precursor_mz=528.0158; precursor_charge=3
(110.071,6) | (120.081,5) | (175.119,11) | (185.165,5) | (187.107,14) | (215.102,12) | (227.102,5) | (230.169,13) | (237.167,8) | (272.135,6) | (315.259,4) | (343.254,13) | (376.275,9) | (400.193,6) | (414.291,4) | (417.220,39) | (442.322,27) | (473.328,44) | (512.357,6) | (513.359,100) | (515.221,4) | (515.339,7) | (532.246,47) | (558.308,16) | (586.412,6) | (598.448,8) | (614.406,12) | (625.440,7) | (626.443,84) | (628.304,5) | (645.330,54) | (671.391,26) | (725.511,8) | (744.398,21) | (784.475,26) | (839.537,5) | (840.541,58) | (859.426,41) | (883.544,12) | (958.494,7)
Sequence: [+229.1629]-NVDIIVLLPK[+229.1629] (confidence 99%)
Modified residues: a TMT 6/10/11-plex tag on the N-terminus and a TMT 6/10/11-plex tag on K10
Chemical formula: C69[13C]8H134N14[15N]2O18
Calculated monoisotopic mass: 1581.0271 Da
Matched intensity: 20%
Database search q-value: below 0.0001
From protein: Threonine synthase-like 2 (Thnsl2, Q80W22)
Location: 158-167
Species: Mus musculus
Labelled peaks:
ion	m/z
cleaved tag	230.17
y2(2+)	237.17
y1	376.28
y2	473.33
b3	558.31
y3	586.41
b4	671.39
b5	784.48
b6	883.54
Another precursor seems to contribute: [+229.1629]-LVAIVDVIDQNR (3+, m/z 528.65): y1 175.12, y3 417.22, b2 442.32, b3 513.36, y4 532.25, b4 626.44, y5 645.33, b5 725.51, y6 744.40, b6 840.54, y7 859.43, y8 958.49

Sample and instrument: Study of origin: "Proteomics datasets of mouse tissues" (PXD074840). Sampled organism(s): Mus musculus. Recorded for this sample: strain: C57BL/6N; sex: male and female mixed in TMT set. Cleaved with trypsin. Acquisition: HCD on Orbitrap Exploris 240.